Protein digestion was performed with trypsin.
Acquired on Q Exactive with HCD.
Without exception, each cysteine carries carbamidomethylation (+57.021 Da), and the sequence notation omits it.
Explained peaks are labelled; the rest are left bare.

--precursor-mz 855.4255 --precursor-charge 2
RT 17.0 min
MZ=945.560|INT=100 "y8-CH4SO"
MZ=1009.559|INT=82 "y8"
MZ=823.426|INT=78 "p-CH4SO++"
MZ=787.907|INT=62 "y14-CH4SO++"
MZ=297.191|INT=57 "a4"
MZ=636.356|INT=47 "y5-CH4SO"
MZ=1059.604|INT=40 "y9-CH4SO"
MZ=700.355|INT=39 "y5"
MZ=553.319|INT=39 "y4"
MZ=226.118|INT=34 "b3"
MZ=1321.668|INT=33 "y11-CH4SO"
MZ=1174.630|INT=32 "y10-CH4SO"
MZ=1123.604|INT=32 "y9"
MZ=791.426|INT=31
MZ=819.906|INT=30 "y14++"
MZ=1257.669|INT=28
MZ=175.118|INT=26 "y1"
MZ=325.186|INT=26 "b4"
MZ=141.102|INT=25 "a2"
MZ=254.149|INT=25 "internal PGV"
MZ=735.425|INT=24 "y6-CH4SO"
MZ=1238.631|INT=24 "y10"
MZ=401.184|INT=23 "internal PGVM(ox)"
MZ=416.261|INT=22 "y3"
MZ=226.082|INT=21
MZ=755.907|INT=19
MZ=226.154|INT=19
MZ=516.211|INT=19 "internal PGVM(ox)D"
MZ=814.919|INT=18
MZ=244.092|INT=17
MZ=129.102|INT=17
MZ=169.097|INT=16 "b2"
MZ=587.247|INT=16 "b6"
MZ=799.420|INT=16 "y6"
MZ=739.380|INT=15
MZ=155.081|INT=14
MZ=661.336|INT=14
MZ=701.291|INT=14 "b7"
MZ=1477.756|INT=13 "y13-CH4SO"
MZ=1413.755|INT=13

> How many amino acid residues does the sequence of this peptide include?
Length: 15 residues.

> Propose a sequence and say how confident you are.
1. APGVM(ox)DNPLVM(ox)HQLR [firm, 99%]